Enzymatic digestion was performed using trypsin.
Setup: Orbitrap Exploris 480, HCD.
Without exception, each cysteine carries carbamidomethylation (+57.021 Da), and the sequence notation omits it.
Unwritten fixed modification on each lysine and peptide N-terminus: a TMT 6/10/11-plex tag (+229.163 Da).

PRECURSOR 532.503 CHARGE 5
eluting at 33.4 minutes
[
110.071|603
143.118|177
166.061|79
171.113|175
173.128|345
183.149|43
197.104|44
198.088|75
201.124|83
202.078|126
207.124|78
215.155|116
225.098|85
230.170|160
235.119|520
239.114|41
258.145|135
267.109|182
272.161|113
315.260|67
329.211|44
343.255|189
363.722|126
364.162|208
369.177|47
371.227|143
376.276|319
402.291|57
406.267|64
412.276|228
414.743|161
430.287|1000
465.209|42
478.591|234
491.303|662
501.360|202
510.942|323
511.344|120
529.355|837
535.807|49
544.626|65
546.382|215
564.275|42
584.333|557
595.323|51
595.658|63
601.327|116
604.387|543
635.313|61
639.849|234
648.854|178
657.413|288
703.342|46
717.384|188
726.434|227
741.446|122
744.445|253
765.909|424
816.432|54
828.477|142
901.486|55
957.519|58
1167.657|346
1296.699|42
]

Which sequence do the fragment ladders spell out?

The neutral mass calculated from the precursor m/z 532.503 and charge 5+ is 2657.479 Da.

Take water plus a proton (19.018) as the start and read the y series from the C-terminus:
y1 376.276: +357.258 = K(+229.16)
y2 491.303: +115.027 = D
y3 604.387: +113.084 = L/I
y4 741.446: +137.059 = H
y5 828.477: +87.031 = S
y6 957.519: +129.042 = E
y8 1167.657: +210.138 = a gap consistent with L/I + P
y9 1296.699: +129.042 = E
MH+ exceeds the last y ion by 1361.79, corresponding to residues not identified by this step

b fragments, read from the N-terminus, starting with one proton (1.007):
b1 343.255: +342.248 = L/I with the terminal +229.16
b2 430.287: +87.032 = S
b3 529.355: +99.068 = V
b4 657.413: +128.058 = Q
b5 744.445: +87.032 = S

From b 744.445, y 1296.699 and the neutral mass: 618.35 = residues not identified by this step

The steps fix LSVQS[618.35 Da]E[210.138 Da]ESHLDK, where a mass stands for residues that they leave open. Leu and Ile weigh the same, so both are written L.

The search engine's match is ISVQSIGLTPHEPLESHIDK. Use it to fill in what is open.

IGLTPH accounts for the 618.35 gap (calc. 618.349).
PL accounts for the 210.138 gap (calc. 210.137).
Its calculated mass is 2657.479 Da, and the precursor gives 2657.479.

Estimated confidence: confident
Ion assignments:
ion	m/z
y1	376.276
y2	491.303
y3	604.387
y4	741.446
y4++	371.227
y5	828.477
y5++	414.743
y6	957.519
y7++	535.807
y8	1167.657
y8++	584.333
y9	1296.699
y9++	648.854
y10++	717.384
y10+++	478.591
y11++	765.909
y11+++	510.942
y12++	816.432
y12+++	544.626
y14++	901.486
y14+++	601.327
b1	343.255
b2	430.287
b3	529.355
b4	657.413
b5	744.445
y9-H2O++	639.849
b2-H2O	412.276
b3-H2O	511.344
b5-H2O	726.434
a1	315.260
a2	402.291
a3	501.360
int. IG-CO	143.118
int. IG	171.113
int. SI-CO	173.128
int. SH-CO	197.104
int. SI	201.124
int. PH-CO	207.124
int. SH	225.098
int. PH	235.119
int. HE-CO	239.114
int. SIG	258.145
int. HE	267.109
int. GLT	272.161
int. PHE	364.162
int. TPHE	465.209
int. PLESH	564.275
int. PHEPLE	703.342
imm H	110.071
whole tag	230.170